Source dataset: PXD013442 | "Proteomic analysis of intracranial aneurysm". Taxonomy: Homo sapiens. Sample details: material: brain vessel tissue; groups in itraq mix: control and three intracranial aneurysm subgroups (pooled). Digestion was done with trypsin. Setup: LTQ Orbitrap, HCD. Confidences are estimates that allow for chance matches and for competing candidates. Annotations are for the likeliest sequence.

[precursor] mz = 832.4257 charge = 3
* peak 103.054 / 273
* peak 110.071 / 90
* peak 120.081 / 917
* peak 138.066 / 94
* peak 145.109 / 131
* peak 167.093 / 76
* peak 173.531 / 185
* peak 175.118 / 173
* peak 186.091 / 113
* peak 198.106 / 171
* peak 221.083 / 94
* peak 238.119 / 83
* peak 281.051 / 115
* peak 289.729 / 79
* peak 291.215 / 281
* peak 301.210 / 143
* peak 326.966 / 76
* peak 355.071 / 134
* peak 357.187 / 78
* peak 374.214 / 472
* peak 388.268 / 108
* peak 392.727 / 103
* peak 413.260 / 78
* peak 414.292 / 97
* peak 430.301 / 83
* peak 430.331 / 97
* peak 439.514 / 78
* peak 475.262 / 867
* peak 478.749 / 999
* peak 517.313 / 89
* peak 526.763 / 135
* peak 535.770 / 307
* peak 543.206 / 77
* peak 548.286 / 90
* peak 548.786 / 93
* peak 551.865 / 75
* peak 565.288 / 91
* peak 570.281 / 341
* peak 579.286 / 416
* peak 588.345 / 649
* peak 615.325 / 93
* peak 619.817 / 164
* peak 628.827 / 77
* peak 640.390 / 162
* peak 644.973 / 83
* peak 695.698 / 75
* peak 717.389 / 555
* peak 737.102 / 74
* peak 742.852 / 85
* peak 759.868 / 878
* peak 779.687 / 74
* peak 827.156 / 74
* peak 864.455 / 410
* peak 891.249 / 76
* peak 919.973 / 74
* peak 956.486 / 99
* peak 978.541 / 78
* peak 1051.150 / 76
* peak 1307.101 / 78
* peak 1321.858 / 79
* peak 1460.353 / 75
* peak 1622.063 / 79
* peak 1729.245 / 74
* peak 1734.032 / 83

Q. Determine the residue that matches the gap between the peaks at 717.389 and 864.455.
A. The spacing comes out at 147.066. That corresponds to phenylalanine (F), residue mass 147.068.

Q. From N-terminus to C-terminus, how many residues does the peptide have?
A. 22 residues in total.

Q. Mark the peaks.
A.
y1 175.118
y4 374.214
y5 475.262
y6 588.345
y7 717.389
y8 864.455
b1 301.210
b2 414.292
b4 640.390
b6++ 392.727
b8 956.486
b8++ 478.749
b9++ 535.770
b10++ 579.286
b11++ 628.827
b13++ 759.868
y4-NH3 357.187
b9-H2O++ 526.763
b10-H2O++ 570.281
b11-H2O++ 619.817
internal PESGGD 543.206
imm(F) 120.081
cleaved tag 145.109

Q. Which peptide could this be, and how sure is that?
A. [+144.1021]-RIPESGGDNSVFDIFELTGAAR (99%)

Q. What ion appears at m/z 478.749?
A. m/z 478.749 is assigned as b8++, that is, the first 8 residues (RIPESGGD), charge 2+.

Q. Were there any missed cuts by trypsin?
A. 1, on the C-terminal side of R1.

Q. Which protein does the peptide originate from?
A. Thrombospondin-1 (THBS1, P07996), residues 20 to 41.

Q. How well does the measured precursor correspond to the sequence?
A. Since the calculated m/z is 832.4264, the error works out to -0.9 ppm.